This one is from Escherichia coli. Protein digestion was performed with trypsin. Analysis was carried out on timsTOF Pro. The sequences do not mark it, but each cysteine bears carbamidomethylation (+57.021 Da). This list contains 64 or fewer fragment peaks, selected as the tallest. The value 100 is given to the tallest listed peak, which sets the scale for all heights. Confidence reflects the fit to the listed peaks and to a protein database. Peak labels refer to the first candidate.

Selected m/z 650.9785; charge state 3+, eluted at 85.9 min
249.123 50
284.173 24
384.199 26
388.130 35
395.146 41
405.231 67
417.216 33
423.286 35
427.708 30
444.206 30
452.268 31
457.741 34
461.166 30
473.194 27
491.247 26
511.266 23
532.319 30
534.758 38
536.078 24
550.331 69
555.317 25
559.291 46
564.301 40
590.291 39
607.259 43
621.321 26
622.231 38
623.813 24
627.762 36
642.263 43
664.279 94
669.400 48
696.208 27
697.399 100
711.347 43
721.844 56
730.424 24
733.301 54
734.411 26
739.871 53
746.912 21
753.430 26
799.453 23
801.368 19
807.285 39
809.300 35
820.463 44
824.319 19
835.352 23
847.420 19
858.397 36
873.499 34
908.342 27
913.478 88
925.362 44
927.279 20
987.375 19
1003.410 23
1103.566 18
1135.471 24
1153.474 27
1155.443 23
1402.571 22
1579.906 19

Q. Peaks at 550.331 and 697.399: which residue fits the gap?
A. A residue mass of 147.068, that of phenylalanine (F), matches the observed gap of 147.068.

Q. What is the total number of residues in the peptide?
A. Residue count: 16.

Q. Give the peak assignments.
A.
m/z 697.399: b6
m/z 664.279: y5
m/z 913.478: b8
m/z 550.331: b5
m/z 925.362: y7
m/z 607.259: y4
m/z 564.301: b10²⁺
m/z 807.285: y6-NH3
m/z 627.762: y10²⁺
m/z 444.206: y3
m/z 532.319: b5-H2O
m/z 908.342: y7-NH3
m/z 1153.474: y9
m/z 284.173: y2
m/z 1135.471: y9-H2O
m/z 801.368: y13²⁺
m/z 824.319: y6

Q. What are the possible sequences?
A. HVITVFTDITCGYCHK
Probability correct: 99%

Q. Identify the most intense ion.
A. The peak at m/z 697.399 belongs to b6, i.e. the first 6 residues (HVITVF), charge 1+.

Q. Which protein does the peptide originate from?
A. Thiol:disulfide interchange protein DsbC (dsbC, P0AEG7), residues 108 to 123.